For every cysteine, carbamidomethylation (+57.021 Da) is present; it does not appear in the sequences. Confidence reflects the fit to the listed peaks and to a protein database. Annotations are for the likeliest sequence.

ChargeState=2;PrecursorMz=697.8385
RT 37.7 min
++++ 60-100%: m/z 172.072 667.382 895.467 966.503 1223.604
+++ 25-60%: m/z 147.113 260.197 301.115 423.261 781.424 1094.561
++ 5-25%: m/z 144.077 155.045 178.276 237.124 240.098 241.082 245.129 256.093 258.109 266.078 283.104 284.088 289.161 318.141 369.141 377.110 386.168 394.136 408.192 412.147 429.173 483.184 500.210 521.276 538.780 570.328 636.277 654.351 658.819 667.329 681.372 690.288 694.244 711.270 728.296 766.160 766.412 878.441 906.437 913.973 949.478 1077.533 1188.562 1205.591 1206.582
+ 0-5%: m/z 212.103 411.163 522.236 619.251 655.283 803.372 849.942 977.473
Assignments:
147.113 → y1
260.197 → y2
423.261 → y3
570.328 → y4
667.382 → y5
781.424 → y6
895.467 → y7
966.503 → y8
1094.561 → y9
1223.604 → y10
172.072 → b1
301.115 → b2
429.173 → b3
500.210 → b4
728.296 → b6
878.441 → y7-NH3
949.478 → y8-NH3
1077.533 → y9-NH3
1205.591 → y10-H2O
1206.582 → y10-NH3
283.104 → b2-H2O
284.088 → b2-NH3
411.163 → b3-H2O
412.147 → b3-NH3
483.184 → b4-NH3
711.270 → b6-NH3
144.077 → a1
212.103 → int NP
240.098 → int EQ-H2O
245.129 → int PF
258.109 → int EQ
408.192 → int PFY
521.276 → int PFYI
522.236 → int NPFY
Sequences that fit:
1. [Carbamyl]-QEQANNPFYIK, 0.30
Neutral mass: 1393.662 Da

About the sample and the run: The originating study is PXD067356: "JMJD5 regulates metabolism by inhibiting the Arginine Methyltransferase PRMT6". The study's record names Homo sapiens and Mus musculus. Sample conditions: genotype: JMJD5 wild type. The protease used was trypsin. Data were collected with HCD fragmentation on Orbitrap Fusion Lumos.